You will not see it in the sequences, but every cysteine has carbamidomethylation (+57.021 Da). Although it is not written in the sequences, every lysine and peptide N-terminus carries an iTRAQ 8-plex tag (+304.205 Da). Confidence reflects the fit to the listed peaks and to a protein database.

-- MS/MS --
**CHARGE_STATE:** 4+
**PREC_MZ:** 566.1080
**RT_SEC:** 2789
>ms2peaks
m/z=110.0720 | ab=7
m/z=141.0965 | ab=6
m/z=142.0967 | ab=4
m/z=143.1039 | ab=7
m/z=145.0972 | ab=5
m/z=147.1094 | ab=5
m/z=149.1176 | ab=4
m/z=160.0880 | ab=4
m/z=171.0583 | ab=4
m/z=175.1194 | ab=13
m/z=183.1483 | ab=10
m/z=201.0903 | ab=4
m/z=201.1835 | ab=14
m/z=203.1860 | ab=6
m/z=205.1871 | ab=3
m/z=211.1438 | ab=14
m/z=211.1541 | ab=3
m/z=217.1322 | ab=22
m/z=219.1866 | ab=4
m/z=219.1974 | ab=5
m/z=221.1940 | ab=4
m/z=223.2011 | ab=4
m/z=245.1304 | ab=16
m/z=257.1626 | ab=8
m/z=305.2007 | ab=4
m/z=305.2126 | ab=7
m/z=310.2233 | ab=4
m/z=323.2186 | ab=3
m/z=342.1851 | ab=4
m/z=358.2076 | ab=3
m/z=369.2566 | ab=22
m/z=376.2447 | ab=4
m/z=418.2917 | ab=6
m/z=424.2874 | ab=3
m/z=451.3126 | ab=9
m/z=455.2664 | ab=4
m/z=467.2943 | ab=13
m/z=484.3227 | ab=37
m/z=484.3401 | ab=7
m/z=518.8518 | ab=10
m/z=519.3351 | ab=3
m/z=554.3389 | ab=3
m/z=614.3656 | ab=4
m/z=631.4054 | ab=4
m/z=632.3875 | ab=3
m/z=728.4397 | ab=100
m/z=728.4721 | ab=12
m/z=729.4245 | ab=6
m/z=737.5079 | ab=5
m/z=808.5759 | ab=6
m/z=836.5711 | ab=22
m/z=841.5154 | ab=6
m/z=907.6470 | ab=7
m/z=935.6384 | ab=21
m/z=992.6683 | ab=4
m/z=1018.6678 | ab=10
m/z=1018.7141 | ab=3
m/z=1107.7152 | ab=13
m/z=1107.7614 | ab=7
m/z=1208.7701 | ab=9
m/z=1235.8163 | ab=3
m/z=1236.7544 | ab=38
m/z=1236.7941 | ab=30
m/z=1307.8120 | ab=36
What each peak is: 728.4397 -> y6+; 484.3227 -> y4+; 1307.8120 -> b7+; 1236.7941 -> b6+; 836.5711 -> b2+; 369.2566 -> b1++; 935.6384 -> b3+; 211.1438 -> internal IP; 175.1194 -> y1+; 1107.7152 -> b5+; 467.2943 -> y4-NH3+; 1018.6678 -> b4-H2O+; 183.1483 -> internal IP-CO; 518.8518 -> b4++; 1208.7701 -> a6+; 257.1626 -> y2-NH3+; 305.2126 -> whole tag; 907.6470 -> a3+; 841.5154 -> y7+; 808.5759 -> a2+; 737.5079 -> b1+; 614.3656 -> y5-NH3+; 358.2076 -> internal IPF
Possible identities:
1. KVVTAEAIIPFPLVR: 99%
Modified residues: only the fixed ones | Formula: C93[13C]14H181N25[15N]2O25 | Theoretical neutral mass: 2260.4132 Da | Explained intensity: 60% | Backbone bonds with an ion: 11 of 14 | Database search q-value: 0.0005 | Organism: Mus musculus | Precursor neutral mass: 2260.403 Da | Order not fixed by the main ion series: P10-F11, P12-V14

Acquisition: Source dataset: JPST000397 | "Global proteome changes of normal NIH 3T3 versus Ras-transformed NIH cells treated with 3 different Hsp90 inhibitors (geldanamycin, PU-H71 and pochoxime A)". Organism: Mus musculus. Digestion enzyme: trypsin. MS/MS acquired on TripleTOF 5600.